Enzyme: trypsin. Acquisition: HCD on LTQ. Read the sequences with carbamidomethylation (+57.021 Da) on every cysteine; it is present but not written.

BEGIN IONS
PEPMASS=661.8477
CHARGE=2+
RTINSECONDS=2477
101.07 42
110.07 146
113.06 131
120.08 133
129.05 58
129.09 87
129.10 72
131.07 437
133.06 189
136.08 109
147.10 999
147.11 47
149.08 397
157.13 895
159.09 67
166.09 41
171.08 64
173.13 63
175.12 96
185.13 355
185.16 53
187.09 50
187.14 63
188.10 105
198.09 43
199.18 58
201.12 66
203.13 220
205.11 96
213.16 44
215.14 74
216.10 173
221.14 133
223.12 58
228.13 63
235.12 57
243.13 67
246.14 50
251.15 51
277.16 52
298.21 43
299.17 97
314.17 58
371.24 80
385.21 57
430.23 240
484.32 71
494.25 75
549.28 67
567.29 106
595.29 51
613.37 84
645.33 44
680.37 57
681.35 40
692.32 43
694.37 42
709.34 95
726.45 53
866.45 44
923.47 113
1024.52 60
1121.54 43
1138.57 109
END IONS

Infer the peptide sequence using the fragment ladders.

With m/z 661.8477 and charge 2+, the precursor has a neutral mass of 1321.681 Da.

y-ion ladder, read starting at the C-terminus, from H2O plus a proton (19.018):
y1 133.06: +114.04 = N
y2 246.14: +113.08 = L/I
y4 430.23: +184.09 = a gap that may be P + S (this step gives no order)
y5 567.29: +137.06 = H
y6 680.37: +113.08 = L/I
y7 866.45: +186.08 = W
y8 923.47: +57.02 = G
y9 1024.52: +101.05 = T
y10 1138.57: +114.05 = N
Remaining mass between the last y ion and MH+: 184.12 = a gap that may be A + L/I (this step gives no order)

The b ions, taken from the N-terminus, build up from a proton (1.007):
b2 185.13: +184.12 = a gap that may be A + L/I (this step gives no order)
b3 299.17: +114.04 = N

Sequence with mass gaps: [gap 184.12]NTGWLH[gap 184.09]LN. I and L are not distinguished.

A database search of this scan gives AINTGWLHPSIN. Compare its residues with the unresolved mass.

AI accounts for the 184.12 gap (calc. 184.121).
PS accounts for the 184.09 gap (calc. 184.085).
Peptide mass: 1321.678 Da (calculated).

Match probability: 99%
Assigned peaks: imm. H = 110.07, y1 = 133.06, a2 = 157.13, imm. W = 159.09, b2 = 185.13, y2-H2O = 228.13, y2 = 246.14, b3 = 299.17, y4 = 430.23, internal-GWLH = 494.25, y5-H2O = 549.28, y5 = 567.29, y6 = 680.37, y7 = 866.45, y8 = 923.47, y9 = 1024.52, y10-NH3 = 1121.54, y10 = 1138.57